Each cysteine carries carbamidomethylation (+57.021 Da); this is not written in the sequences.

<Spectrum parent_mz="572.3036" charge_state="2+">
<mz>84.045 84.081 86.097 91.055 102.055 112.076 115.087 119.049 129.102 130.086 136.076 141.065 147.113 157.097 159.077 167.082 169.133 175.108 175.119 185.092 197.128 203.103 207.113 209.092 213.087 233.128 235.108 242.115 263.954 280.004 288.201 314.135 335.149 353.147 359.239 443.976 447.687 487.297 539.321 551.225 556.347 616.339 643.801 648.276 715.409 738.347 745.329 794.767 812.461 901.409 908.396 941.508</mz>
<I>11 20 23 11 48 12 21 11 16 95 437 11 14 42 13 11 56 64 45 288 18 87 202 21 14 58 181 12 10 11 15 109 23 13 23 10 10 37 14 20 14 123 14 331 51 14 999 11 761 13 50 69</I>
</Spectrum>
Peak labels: 175.119 = y1 +R, 288.201 = y2 +I, 359.239 = y3 +A, 487.297 = y4 +Q, 616.339 = y5 +E, 715.409 = y6 +V, 812.461 = y7 +P, 941.508 = y8 +E, 203.103 = b2 +TT, 185.092 = b2-H2O, 314.135 = b3-H2O, 175.108 = a2, 84.045 = imm E-H2O, 86.097 = imm L/I, 102.055 = imm E
Best candidate: TTEPVEQAIR
Confidence: near certain, 99%
Error: -0.4 ppm; Matched intensity: 38%; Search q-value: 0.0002; Organism: Nematostella vectensis; Neutral mass: 1142.593 Da; Order taken from the database: none

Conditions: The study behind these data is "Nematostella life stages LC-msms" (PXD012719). The biological source of the sample is Nematostella vectensis. Protease: trypsin. Measured on Q Exactive. The peak lists were processed by MaxQuant, which moves fragments of known charge to their 1+ m/z.